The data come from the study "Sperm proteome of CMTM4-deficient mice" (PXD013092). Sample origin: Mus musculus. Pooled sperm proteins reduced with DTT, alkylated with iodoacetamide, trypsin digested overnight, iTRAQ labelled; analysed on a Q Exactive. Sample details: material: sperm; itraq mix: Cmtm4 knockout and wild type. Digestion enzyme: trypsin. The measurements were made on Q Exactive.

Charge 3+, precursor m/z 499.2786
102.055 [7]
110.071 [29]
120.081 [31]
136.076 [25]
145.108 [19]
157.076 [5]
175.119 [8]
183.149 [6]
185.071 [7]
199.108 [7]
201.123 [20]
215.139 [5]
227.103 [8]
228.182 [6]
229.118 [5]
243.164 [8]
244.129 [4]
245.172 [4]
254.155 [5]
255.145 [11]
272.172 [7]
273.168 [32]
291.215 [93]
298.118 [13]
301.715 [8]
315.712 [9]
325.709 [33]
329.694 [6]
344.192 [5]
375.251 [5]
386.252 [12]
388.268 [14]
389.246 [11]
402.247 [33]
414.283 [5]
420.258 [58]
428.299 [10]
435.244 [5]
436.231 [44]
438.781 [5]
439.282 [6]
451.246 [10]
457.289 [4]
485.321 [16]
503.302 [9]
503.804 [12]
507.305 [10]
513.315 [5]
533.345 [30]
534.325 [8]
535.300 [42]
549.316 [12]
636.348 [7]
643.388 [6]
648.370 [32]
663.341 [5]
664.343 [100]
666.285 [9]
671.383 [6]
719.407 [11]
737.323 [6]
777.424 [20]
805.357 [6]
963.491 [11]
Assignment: [+144.1021]-QYVELADLEK[+144.1021], very strong, 99%
Molecular formula: C62[13C]6H110N14[15N]2O21
Explained intensity: 60%
Backbone bonds with an ion: 9 of 9
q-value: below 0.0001
From protein: Ropporin-1-like protein (Ropn1l, Q9EQ00)
Species: Mus musculus
Observed mass: 1494.814 Da
Interpreted peaks: {"b4": 664.343, "y1": 291.215, "y2": 420.258, "b2": 436.231, "b3": 535.300, "y2-H2O": 402.247, "b1": 273.168, "y4": 648.370, "y3": 533.345, "Y immonium": 136.076, "b5": 777.424, "int VE-CO": 201.123, "intact tag": 145.108, "b7": 963.491, "y5": 719.407, "a3": 507.305, "a4": 636.348, "E immonium": 102.055, "int VE": 229.118, "a1": 245.172}